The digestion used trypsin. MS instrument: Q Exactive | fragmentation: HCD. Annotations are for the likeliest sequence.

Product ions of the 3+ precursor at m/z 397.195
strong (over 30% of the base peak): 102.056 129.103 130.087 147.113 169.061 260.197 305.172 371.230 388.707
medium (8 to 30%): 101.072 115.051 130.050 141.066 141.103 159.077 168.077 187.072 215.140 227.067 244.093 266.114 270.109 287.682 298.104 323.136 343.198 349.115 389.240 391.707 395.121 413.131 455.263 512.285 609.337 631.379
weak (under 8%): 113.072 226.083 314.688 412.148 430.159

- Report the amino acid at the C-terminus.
  K, lysine.

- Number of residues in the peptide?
  Residues: 9.

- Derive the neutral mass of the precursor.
  1188.563 Da. Working: subtract the proton mass 1.00728 from the m/z, then multiply by 3.

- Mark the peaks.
  147.11 y1; 260.20 y2; 389.24 y3; 631.38 y4; 187.07 b2; 129.10 y1-H2O; 130.09 y1-NH3; 371.23 y3-H2O; 169.06 b2-H2O; 298.10 b3-H2O; 413.13 b4-H2O; 102.06 a1; 159.08 a2; 244.09 internal DQ; 430.16 internal GEDQ; 101.07 imm(Q)

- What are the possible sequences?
  EGEDQK(+114.04)EIK
Certainty: 0.99